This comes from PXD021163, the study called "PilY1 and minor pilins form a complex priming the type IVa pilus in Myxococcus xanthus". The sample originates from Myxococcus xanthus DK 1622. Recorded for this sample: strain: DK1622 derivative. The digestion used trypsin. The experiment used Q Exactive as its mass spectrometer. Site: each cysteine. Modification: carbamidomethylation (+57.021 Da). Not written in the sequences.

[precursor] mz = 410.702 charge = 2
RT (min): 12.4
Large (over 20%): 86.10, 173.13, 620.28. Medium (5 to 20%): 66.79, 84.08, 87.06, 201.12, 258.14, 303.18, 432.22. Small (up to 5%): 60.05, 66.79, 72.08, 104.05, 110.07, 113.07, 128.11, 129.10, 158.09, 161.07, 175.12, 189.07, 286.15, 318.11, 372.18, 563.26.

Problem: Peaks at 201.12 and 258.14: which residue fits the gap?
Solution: The observed gap, 57.02, agrees with the residue mass of glycine (G), 57.02.

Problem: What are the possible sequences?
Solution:
  SLGMEAGR 99%

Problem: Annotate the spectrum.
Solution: a2 173.13, y6 620.28, immonium L/I 86.10, b2 201.12, y3 303.18, y4 432.22, b3 258.14, y5 563.26, y1 175.12, internal GM 189.07, internal GM-CO 161.07, a1 60.05, immonium M 104.05, y1-NH3 158.09, internal GME 318.11, y3-NH3 286.15

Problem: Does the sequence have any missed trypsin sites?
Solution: No site was missed.

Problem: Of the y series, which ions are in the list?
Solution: y1, y3, y4, y5 and y6.

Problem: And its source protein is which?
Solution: Lipoprotein (MXAN_7332, Q1CVX8), residues 185 to 192.

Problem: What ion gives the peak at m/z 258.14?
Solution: The identity of the m/z 258.14 peak is b3: the first 3 residues (SLG), charge 1+.